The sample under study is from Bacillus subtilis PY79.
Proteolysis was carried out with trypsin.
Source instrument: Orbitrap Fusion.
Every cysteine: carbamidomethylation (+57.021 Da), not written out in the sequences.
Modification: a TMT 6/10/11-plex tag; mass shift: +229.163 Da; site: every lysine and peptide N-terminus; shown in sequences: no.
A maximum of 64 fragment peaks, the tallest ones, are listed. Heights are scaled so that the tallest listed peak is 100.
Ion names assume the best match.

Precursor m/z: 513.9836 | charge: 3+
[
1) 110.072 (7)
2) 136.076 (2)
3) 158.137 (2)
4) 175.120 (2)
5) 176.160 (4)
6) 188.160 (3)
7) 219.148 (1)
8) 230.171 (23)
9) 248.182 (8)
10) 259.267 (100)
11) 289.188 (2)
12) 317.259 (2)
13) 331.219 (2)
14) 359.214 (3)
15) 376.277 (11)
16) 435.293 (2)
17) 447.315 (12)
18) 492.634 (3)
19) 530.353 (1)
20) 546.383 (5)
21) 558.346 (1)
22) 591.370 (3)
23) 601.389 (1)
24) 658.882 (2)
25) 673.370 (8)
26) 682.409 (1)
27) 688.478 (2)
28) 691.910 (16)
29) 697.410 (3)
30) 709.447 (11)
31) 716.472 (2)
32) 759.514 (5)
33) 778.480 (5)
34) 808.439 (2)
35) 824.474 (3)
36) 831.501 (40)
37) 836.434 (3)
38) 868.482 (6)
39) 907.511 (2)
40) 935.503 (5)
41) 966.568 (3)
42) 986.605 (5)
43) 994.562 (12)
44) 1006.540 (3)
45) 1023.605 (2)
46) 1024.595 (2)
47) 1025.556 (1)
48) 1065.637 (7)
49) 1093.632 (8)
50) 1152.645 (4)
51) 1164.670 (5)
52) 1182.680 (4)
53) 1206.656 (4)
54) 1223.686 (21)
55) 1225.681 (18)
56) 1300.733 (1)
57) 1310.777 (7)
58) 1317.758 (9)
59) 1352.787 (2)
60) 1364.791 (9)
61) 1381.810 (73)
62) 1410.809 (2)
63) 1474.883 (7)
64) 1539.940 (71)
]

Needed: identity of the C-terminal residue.
Lysine, i.e. K.

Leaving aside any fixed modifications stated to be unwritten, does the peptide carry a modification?
No, there is none to report.

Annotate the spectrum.
376.277: y1, 447.315: y2, 546.383: y3, 709.447: y4, 824.474: y5, 591.370: y6^2, 359.214: b1, 716.472: b2, 831.501: b3, 994.562: b4, 1093.632: b5, 1164.670: b6, 331.219: a1, 688.478: a2, 966.568: a4, 1065.637: a5, 1539.940: parent, 136.076: immonium Y, 230.171: cleaved tag

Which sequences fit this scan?
EKDYVAK
P(correct): 99%
Competing matches: none close

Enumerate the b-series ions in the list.
b1, b2, b3, b4, b5 and b6.

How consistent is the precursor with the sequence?
The m/z calculates to 513.9832, so the error is +0.8 ppm.

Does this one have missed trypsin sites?
1, located after K2.